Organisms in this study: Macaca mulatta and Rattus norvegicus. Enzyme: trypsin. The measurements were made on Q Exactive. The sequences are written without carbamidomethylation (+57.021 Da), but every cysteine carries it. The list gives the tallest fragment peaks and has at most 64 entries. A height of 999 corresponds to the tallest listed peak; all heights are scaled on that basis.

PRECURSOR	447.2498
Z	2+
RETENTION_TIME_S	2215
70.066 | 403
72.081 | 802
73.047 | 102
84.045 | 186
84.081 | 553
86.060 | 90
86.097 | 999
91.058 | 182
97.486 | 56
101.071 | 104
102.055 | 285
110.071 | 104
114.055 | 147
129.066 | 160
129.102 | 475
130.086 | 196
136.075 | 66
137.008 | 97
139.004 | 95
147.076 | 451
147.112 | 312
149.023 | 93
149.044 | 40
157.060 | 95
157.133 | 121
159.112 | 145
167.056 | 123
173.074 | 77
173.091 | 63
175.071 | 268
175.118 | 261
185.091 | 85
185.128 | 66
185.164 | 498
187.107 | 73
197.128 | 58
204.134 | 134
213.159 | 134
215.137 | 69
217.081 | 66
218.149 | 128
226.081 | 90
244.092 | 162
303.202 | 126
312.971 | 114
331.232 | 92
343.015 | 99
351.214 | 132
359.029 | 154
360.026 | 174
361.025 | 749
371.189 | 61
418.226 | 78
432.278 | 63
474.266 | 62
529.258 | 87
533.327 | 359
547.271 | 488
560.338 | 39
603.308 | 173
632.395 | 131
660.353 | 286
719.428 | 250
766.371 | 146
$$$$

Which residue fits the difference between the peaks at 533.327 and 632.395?
A residue mass of 99.068, that of valine (V), matches the observed gap of 99.068.

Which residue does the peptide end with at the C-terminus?
Lysine, i.e. K.

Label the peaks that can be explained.
y1 +K = 147.112; y2 +A = 218.149; y3 +L = 331.232; y4 +T = 432.278; y5 +T = 533.327; y6 +V = 632.395; y7 +S = 719.428; b2 +SS = 175.071; y1-H2O = 129.102; y1-NH3 = 130.086; y7-H2O(2+) = 351.214; b2-H2O = 157.060; b3-H2O = 244.092; a2 = 147.076; imm(V) = 72.081; imm(K-NH3) = 84.081; imm(L/I) = 86.097

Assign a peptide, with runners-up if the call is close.
SSSVTTLAK
Certainty: 99%
Next best: -